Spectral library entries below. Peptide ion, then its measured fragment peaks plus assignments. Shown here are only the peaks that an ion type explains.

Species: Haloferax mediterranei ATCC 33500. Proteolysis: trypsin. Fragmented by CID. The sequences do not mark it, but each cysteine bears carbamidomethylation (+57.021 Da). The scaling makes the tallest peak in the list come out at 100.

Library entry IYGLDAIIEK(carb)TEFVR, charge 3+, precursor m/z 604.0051
72.080 8 imm. V
86.096 100 imm. L/I
87.098 12 imm. L/I isotope
88.038 12 imm. D
120.079 15 imm. F
136.073 11 imm. Y
243.134 11 int(IE)
249.161 16 a2
277.150 18 b2
317.167 13 y5-H2O^2+
334.175 12 b3
357.174 25 int(GLDA)
402.195 7 int(EK(carb)T)
550.299 10 y4
562.284 7 b5
633.326 9 b6
651.348 27 y5
746.408 21 b7
758.410 13 y13-H2O^2+
822.442 7 y6
934.464 12 y7-NH3
951.491 11 y7
Confidence: fairly confident, 90%

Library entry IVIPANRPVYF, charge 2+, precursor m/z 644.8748
70.065 25 imm. P
72.079 9 imm. V
86.095 74 imm. L/I
120.082 10 imm. F
136.076 12 imm. Y
166.084 12 y1
185.163 65 a2
211.144 11 int(IP)
213.159 100 b2
326.242 48 b3
329.145 15 y2
482.253 72 y8^2+
538.797 53 y9^2+
562.321 7 b10^2+
795.401 5 y6
866.436 5 y7
963.503 91 y8
1076.574 12 y9
Confidence: confident, 99%